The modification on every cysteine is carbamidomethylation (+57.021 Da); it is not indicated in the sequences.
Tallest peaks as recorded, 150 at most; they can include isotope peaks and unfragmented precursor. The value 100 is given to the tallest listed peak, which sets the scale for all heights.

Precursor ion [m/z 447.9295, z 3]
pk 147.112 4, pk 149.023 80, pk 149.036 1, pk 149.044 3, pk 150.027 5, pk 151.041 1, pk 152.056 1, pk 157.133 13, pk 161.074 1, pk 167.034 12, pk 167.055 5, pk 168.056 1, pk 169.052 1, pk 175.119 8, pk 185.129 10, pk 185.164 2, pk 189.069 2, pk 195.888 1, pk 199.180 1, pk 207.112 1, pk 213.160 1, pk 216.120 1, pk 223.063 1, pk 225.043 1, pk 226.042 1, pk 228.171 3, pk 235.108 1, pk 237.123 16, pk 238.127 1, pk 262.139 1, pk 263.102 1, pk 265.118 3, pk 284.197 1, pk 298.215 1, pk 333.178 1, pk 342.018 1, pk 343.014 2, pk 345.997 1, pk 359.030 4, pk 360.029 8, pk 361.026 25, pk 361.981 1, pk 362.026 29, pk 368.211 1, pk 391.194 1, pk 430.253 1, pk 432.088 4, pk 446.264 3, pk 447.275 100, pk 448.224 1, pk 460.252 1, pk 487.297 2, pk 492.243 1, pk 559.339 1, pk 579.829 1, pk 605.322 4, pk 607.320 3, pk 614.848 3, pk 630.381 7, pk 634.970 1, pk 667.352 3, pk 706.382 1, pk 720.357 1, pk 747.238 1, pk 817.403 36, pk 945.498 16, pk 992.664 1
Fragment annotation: 817.403 -> y7, 945.498 -> y8, 157.133 -> a2, 185.129 -> b2, 175.119 -> y1, 605.322 -> y5, 614.848 -> y11++, 492.243 -> y4, 720.357 -> y6, 298.215 -> b3, 391.194 -> y3, 284.197 -> int. ALV
Likeliest peptide: LALVKPDITTDR
Certainty: 99%
Mods: none | Molecular formula: C59H104N16O19 | Precursor mass error: +0.2 ppm | Matched intensity: 21% | Backbone bonds with an ion: 10 of 11 | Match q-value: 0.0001 | Protein: RRP15-like protein (F53E10.6, P91318) | Residues: 83-94

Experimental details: Sampled organism(s): Caenorhabditis elegans. Conditions of this sample: material: whole worm lysate, RNA bait pulldown; time: gravid adult; medium: NGM plates with E. coli HB101. Digestion: trypsin. Tandem mass spectra were obtained on Q Exactive. Fragment peaks have been charge-reduced to 1+ wherever their charge could be determined.